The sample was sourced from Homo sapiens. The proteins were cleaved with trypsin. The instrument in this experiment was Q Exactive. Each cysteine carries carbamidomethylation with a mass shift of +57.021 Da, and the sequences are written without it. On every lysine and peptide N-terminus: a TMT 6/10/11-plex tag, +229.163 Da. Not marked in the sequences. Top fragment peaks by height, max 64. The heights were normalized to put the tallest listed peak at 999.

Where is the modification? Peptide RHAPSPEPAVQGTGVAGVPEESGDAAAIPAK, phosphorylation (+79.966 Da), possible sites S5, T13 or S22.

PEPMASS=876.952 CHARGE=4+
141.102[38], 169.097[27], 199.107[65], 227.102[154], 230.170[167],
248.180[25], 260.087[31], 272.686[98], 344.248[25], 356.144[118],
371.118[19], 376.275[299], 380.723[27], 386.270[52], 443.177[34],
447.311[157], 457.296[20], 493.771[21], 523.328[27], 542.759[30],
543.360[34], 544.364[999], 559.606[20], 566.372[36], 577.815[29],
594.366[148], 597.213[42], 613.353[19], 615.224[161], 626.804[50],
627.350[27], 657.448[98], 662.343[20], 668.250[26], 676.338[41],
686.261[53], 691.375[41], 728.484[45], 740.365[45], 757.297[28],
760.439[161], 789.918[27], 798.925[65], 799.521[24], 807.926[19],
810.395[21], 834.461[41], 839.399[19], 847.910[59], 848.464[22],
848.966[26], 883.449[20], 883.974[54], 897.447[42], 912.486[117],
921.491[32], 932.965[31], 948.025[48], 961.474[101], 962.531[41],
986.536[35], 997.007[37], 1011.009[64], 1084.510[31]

b9++ at 626.804, b10++ at 676.338 and b11++ at 740.365 can be explained by S5 but not by T13. Compatible with b14++ at 847.910, b17++ at 961.474 and b18++ at 1011.009: S5. Not compatible: S22. The modification is located at S5, i.e. RHAPS(+79.97)PEPAVQGTGVAGVPEESGDAAAIPAK.

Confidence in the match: almost certain
Fragment annotation:
544.364	y3
376.275	y1
230.170	whole tag
615.224	PEESGD internal
760.439	b5-H3PO4
447.311	y2
227.102	PE internal
594.366	b3
356.144	PEE internal
912.486	b17-H3PO4++
961.474	b17++
657.448	y4
272.686	y3++
798.925	b14-H3PO4++
199.107	PE-CO internal
1011.009	b18++
847.910	b14++
883.974	b16-H3PO4++
386.270	b1
626.804	b9++
740.365	b11++
728.484	y5
897.447	b15++
691.375	b11-H3PO4++
676.338	b10++
141.102	AP-CO internal
566.372	a3
986.536	b7-H3PO4
443.177	PEES internal
932.965	b16++
1084.510	b7
260.087	SGD internal
542.759	b7++
577.815	b9-H3PO4++
627.350	b10-H3PO4++
169.097	AP internal
380.723	b5-H3PO4++
523.328	b2
848.966	b15-H3PO4++ isotope
799.521	y6
848.464	b15-H3PO4++
493.771	b7-H3PO4++
810.395	b13-H2O++
839.399	b14-NH3++